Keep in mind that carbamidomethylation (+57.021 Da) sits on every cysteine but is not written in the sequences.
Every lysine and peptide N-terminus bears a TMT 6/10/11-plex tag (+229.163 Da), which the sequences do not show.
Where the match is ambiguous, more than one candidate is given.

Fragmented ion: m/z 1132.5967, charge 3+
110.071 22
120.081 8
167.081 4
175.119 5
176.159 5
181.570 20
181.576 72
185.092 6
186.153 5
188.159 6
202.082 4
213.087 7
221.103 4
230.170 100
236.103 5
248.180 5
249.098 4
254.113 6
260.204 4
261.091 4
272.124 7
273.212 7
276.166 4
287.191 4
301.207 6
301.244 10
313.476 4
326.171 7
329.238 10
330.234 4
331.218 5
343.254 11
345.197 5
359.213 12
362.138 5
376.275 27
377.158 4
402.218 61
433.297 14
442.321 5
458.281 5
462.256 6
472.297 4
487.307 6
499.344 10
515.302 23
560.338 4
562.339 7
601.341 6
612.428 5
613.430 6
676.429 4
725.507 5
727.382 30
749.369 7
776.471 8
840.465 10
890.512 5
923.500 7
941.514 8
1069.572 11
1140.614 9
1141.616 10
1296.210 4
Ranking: {"GDIPDLTQAPSSLMETLEQHLNTLEGK": "very strong, 99%"}
Monoisotopic mass: 3394.7696 Da
Precursor error: -0.4 ppm
Intensity explained: 55%
Backbone bonds with an ion: 13 of 26
Protein: Clathrin coat assembly protein AP180 (Snap91, Q61548)
Species: Mus musculus
Peak assignments: tag ion at 230.170 | b2 at 402.218 | b5 at 727.382 | y1 at 376.275 | b3 at 515.302 | H immonium at 110.071 | y2 at 433.297 | b8 at 1069.572 | b6 at 840.465 | b9 isotope at 1141.616 | b9 at 1140.614 | y5 at 776.471 | b7 at 941.514 | DIP internal at 326.171 | y3 at 562.339 | b7-H2O at 923.500 | PSS internal at 272.124 | PSS-H2O internal at 254.113 | a3 at 487.307 | MET internal at 362.138 | y6 at 890.512 | b1 at 287.191

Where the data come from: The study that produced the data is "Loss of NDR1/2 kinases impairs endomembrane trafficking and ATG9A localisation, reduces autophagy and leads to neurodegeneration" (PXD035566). Taxonomy: Mus musculus. Sample details: strain: C57BL/6J background; material: hippocampus; time: postnatal day 20; extract: total proteome (phospho-enrichment flow-through), high-pH reversed-phase fraction; tmt mix: 5 control and 5 Ndr1/2 double knockout hippocampi; fraction: high-pH fraction 4. The enzyme used for digestion was trypsin. The instrument was Orbitrap Eclipse, and the fragmentation method was HCD.